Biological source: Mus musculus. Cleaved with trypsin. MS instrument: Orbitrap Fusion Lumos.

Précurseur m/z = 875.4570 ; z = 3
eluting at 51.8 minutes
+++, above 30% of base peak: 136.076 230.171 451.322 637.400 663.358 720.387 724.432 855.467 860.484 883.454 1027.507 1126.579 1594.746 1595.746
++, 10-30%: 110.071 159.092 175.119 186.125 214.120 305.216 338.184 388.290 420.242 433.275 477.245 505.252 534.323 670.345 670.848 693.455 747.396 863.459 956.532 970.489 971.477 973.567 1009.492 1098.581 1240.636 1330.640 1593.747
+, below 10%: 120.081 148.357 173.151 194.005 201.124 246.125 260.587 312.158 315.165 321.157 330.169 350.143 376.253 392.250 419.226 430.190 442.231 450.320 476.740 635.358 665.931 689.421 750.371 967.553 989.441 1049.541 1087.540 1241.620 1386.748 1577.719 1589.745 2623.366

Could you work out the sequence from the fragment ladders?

The 3+ precursor at m/z 875.4570 corresponds to a neutral mass of 2623.349 Da.

We read the y series from the C-terminus, starting from water plus a proton (19.018):
y1 451.322: +432.304 = K(+304.21)
y2 637.400: +186.078 = W
y3 724.432: +87.032 = S
y4 855.467: +131.035 = M
y5 956.532: +101.065 = T
MH+ - last y ion: 1667.82 = a gap that this step does not resolve

b series, N-terminal end first, starting from the mass of a proton (1.007):
b1 433.275: +432.268 = Q with the terminal +304.21
b2 534.323: +101.048 = T
b3 663.358: +129.035 = E
b4 720.387: +57.029 = G
b5 883.454: +163.067 = Y
b6 970.489: +87.035 = S
b7 1027.507: +57.018 = G
b8 1126.579: +99.072 = V
b9 1240.636: +114.057 = N

Between the cleavages of b 1240.636 and y 956.532, by the precursor mass: 428.20 = a gap that this step does not resolve

The steps fix (tmtpro)-QTEGYSGVN[gap 428.20]TMSWK(tmtpro), where a mass stands for residues that they leave open.

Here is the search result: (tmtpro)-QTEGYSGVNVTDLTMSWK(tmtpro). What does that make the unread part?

Gap 428.20 -> VTDL (428.227)
Calculated mass 2623.345 Da; observed 2623.349 Da.

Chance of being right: 99%
Fragment assignments: [(451.322, "y1"), (1027.507, "b7"), (724.432, "y3"), (637.400, "y2"), (720.387, "b4"), (883.454, "b5"), (136.076, "imm(Y)"), (1126.579, "b8"), (663.358, "b3"), (855.467, "y4"), (159.092, "imm(W)"), (956.532, "y5"), (970.489, "b6"), (433.275, "b1"), (305.216, "tag ion"), (1240.636, "b9"), (214.120, "int(VN)"), (186.125, "int(VN-CO)"), (1098.581, "a8"), (534.323, "b2"), (1009.492, "b7-H2O"), (201.124, "int(VT)"), (1087.540, "y17-H2O²⁺"), (330.169, "int(TDL)"), (312.158, "int(TDL-H2O)")]
Likely co-fragmented peptide: (tmtpro)-AQNELIWNIK(tmtpro)DELK(tmtpro) (3+), giving y3 693.455, b4 747.396, b5 860.484, b6 973.567